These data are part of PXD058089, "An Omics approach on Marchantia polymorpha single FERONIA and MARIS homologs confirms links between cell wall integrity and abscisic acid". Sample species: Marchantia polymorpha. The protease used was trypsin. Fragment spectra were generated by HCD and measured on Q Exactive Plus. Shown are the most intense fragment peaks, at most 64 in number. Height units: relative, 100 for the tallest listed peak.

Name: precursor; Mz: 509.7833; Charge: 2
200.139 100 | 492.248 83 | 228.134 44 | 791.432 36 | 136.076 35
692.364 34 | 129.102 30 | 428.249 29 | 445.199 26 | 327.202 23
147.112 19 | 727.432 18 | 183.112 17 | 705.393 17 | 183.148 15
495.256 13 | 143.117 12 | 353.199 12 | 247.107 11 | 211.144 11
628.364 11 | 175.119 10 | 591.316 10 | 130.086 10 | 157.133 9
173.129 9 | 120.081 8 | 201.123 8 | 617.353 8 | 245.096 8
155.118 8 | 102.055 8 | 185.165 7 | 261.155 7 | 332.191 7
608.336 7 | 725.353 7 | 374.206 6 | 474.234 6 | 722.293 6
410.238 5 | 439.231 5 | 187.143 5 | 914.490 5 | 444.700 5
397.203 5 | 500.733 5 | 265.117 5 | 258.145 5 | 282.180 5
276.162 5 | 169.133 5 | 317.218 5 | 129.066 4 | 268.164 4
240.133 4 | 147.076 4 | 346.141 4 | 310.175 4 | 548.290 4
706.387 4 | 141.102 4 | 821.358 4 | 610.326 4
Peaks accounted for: y1 +K (147.112), y4 +PM[Oxidation]T (492.248), y5 +V (591.316), y6 +T (692.364), y7 +V (791.432), b2 +NL (228.134), b3 +V (327.202), b4 +T (428.249), y1-H2O (129.102), y1-NH3 (130.086), y4-H2O (474.234), y6-CH4SO (628.364), y7-CH4SO (727.432), b3-NH3 (310.175), b4-H2O (410.238), a2 (200.139), VT-CO internal (173.129), VT-H2O internal (183.112), VT internal (201.123), PM[Oxidation] internal (245.096), PM[Oxidation]T internal (346.141)
ID: NLVTVPM[Oxidation]TK (almost certain)
PTMs: oxidation on M7 | Elemental formula: C44H79N11O14S | Error: -0.8 ppm | Intensity explained: 59% | Cleavages seen: 5 of 8 | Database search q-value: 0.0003 | Organism: Marchantia polymorpha | Observed mass: 1017.552 Da | Order not shown by the fragments: N1-L2, P6-T8